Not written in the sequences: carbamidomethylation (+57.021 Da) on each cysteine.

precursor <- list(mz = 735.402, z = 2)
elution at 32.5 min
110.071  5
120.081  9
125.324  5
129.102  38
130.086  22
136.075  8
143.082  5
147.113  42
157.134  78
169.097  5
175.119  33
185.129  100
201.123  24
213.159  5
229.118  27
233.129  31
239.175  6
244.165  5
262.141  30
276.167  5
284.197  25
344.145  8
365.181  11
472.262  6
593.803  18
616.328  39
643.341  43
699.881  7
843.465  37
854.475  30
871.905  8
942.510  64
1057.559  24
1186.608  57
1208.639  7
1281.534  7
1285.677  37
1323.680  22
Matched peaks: 185.129 (b2); 157.134 (a2); 1186.608 (y11); 643.341 (y12(2+)); 147.113 (y1); 616.328 (y6); 129.102 (y1-H2O); 843.465 (y8); 1285.677 (y12); 854.475 (b8); 262.141 (y2); 229.118 (int(VE)); 284.197 (b3); 1057.559 (y10); 201.123 (int(TV)); 130.086 (y1-NH3); 1323.680 (b13); 593.803 (y11(2+)); 344.145 (int(VED)); 699.881 (y13(2+)); 213.159 (int(LV))
Top candidate: ALVEDVARPGTVDK - very strong
Chemical formula: C63H108N18O22; Share of listed intensity explained: 76%; Cleavages seen: 8 of 13; Protein match: Inner membrane protein YqiK (MXAN_3571, Q1D6G2); Position in protein: 707-720; Taxon: Myxococcus xanthus; Stretches of unproven order: D5-V6, A7-R8, P9-V12

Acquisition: Sample organism: Myxococcus xanthus DK 1622. Sample conditions: strain: DK1622 derivative. Digestion enzyme: trypsin. Run on Q Exactive.